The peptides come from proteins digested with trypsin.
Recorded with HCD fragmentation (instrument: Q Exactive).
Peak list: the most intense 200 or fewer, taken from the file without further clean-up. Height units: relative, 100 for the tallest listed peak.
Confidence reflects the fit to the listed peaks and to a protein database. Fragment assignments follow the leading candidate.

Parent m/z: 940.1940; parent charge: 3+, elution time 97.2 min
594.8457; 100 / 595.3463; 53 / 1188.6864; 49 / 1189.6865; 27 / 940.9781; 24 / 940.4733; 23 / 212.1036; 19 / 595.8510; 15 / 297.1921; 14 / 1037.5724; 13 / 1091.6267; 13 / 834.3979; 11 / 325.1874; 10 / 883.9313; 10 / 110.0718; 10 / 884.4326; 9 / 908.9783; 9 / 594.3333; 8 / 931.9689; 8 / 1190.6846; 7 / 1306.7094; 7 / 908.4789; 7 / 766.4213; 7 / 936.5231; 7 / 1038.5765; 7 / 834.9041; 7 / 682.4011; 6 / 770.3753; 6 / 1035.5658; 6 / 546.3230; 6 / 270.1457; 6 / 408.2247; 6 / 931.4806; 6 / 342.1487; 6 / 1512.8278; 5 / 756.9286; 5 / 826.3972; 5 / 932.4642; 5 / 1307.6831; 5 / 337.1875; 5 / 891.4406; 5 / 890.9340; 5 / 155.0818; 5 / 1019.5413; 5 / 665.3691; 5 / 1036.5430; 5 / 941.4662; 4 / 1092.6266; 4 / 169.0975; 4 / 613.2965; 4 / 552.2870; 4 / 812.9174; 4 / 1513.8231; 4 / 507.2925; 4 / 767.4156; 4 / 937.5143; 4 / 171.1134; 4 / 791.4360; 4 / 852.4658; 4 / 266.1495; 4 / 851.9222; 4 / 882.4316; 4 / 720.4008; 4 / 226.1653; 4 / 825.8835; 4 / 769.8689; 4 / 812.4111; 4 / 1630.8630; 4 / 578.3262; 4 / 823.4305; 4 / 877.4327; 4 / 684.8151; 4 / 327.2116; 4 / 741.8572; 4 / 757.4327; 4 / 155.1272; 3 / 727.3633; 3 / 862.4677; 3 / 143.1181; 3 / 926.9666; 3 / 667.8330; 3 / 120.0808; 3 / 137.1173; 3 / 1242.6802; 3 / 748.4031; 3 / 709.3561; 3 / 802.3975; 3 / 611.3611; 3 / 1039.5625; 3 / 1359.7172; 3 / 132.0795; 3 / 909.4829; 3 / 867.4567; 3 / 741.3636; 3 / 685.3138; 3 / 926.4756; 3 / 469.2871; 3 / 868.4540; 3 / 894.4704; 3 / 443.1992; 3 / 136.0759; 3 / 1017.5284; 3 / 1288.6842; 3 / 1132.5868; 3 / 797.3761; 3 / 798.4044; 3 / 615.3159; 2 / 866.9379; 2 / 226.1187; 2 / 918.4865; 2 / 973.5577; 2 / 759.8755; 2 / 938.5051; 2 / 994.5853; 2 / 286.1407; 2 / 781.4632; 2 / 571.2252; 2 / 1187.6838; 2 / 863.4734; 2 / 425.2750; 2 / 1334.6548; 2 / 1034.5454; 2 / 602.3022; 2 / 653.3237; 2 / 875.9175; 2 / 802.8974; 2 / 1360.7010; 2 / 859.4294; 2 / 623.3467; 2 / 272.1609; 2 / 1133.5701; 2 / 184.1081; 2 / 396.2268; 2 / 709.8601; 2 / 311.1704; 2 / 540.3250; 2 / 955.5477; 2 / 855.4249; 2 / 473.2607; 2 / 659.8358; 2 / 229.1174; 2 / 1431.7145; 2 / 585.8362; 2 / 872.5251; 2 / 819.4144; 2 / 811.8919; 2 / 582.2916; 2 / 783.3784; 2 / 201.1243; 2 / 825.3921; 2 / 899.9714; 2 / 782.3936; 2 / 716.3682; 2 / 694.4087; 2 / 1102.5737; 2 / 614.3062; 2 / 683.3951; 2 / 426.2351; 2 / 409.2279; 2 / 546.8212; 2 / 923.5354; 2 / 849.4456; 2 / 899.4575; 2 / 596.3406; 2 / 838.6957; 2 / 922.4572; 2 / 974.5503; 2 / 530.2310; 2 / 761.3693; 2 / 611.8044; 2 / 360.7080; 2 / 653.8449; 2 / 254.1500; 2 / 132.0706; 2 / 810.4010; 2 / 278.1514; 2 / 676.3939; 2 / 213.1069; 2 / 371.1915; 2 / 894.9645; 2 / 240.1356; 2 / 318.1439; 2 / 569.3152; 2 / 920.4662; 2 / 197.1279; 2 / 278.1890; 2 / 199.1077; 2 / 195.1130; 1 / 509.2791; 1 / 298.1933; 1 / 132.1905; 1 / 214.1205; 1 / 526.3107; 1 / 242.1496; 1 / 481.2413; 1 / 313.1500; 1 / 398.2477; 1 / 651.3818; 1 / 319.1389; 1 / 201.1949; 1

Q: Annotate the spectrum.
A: y1 +K(+8.01) (155.1272), y2 +A (226.1653), y3 +T (327.2116), y4 +A (398.2477), y5 +A (469.2871), y6 +A (540.3250), y7 +A (611.3611), y8 +A (682.4011), y9 +V (781.4632), y11 +AA (923.5354), y12 +A (994.5853), y13 +P (1091.6267), y13++ (546.3230), y14 +P (1188.6864), y14++ (594.8457), y15++ +L (651.3818), y18++ +PGG (756.9286), b2 +AV (171.1134), b3 +T (272.1609), b6 +PPM(+15.99) (613.2965), b8 +PL (823.4305), b9 +L (936.5231), b10 +T (1037.5724), b13 +PAT (1306.7094), b17 (1630.8630), y1-H2O (137.1173), y7-NH3 (594.3333), y8-NH3 (665.3691), y14-H2O++ (585.8362), b3-H2O (254.1500), b9-CH4SO (872.5251), b10-H2O (1019.5413), b13-H2O (1288.6842), a2 (143.1181), internal PG (155.0818), internal PA (169.0975), internal PP (195.1130), internal TP (199.1077), internal VT (201.1243), internal PGG (212.1036), internal AAA (214.1205), internal PAA (240.1356), internal AAV (242.1496), internal PPA (266.1495), internal TPA (270.1457), internal PAAA (311.1704), internal TPGG (313.1500), internal PGGL (325.1874), internal PPAA (337.1875), internal PPM(+15.99) (342.1487), internal TPAT (371.1915), internal PPAAA (408.2247), internal PLLT (425.2750), internal TPPM(+15.99) (443.1992), internal PATPGG (481.2413), internal PPAAAV (507.2925), internal PPM(+15.99)PL (552.2870), internal PGG M+1 (213.1069), internal PPAAA M+1 (409.2279), y13++ M+1 (546.8212), y14++ M+1 (595.3463), y14++ M+2 (595.8510), y18++ M+1 (757.4327), b10 M+1 (1038.5765), y13 M+1 (1092.6266), y14 M+1 (1189.6865), y14 M+2 (1190.6846)

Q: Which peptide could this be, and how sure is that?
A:
* AVTPPM(+15.99)PLLTPATPGGLPPAAAVAAAAATAK(+8.01), secure, 99%

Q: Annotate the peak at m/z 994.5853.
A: Ion: y12. m/z: 994.5853. Corresponds to the last 12 residues (AAAVAAAAATAK), charge 1+.

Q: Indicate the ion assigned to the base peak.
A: m/z 594.8457 is assigned as y14++, that is, the last 14 residues (PPAAAVAAAAATAK), charge 2+.

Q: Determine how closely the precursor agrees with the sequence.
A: Error +1.7 ppm vs. calculated m/z 940.1924.

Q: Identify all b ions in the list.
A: b2, b3, b6, b8, b9, b10, b13 and b17.